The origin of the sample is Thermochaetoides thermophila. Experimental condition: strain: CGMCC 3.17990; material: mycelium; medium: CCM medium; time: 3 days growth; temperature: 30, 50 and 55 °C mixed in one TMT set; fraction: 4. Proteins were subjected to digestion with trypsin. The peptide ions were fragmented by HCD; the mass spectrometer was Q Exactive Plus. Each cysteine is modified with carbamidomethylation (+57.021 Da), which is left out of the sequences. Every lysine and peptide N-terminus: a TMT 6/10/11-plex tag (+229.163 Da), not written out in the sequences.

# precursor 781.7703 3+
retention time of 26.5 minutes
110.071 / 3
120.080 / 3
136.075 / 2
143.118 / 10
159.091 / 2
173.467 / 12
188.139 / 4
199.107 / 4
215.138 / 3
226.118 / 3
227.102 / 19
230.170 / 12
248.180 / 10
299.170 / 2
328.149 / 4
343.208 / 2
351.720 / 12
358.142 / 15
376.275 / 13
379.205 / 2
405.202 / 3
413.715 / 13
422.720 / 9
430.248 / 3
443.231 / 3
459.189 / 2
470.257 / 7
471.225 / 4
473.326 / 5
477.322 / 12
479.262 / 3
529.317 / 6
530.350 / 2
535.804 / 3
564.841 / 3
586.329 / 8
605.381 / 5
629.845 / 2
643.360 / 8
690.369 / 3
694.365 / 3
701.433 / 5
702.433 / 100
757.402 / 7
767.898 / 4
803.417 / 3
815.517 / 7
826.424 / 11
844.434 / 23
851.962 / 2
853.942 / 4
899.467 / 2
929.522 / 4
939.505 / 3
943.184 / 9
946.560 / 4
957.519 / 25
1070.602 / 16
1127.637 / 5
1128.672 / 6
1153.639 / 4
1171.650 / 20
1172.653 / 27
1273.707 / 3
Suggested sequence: EAVNNSLLTPEMIPQTK
Confidence in the match: 99%
Modifications: only the fixed ones; Chemical formula: C97[13C]8H177N23[15N]2O32S; Theoretical neutral mass: 2342.2921 Da; Explained intensity: 70%; Backbone bonds with an ion: 14 of 16; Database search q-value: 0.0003; From protein: non-specific serine/threonine protein kinase (CTHT_0041130, G0SA62); Position in protein: 587-603; Protein's organism: Chaetomium thermophilum; Neutral mass: 2342.289 Da; Order taken from the database: E1-A2, P10-E11
Fragment ions:
mz,ion
376.275,y1 +K
477.322,y2 +T
605.381,y3 +Q
702.433,y4 +P
351.720,y4²⁺
815.517,y5 +I
946.560,y6 +M
1172.653,y8 +PE
1273.707,y9 +T
430.248,b2 +EA
529.317,b3 +V
643.360,b4 +N
757.402,b5 +N
844.434,b6 +S
957.519,b7 +L
1070.602,b8 +L
1171.650,b9 +T
343.208,y4-NH3²⁺
929.522,y6-NH3
826.424,b6-H2O
939.505,b7-H2O
1153.639,b9-H2O
199.107,internal-TP
215.138,internal-LT
226.118,internal-PQ
227.102,internal-PE
328.149,internal-TPE
358.142,internal-PEM
459.189,internal-TPEM
471.225,internal-PEMI
230.170,whole tag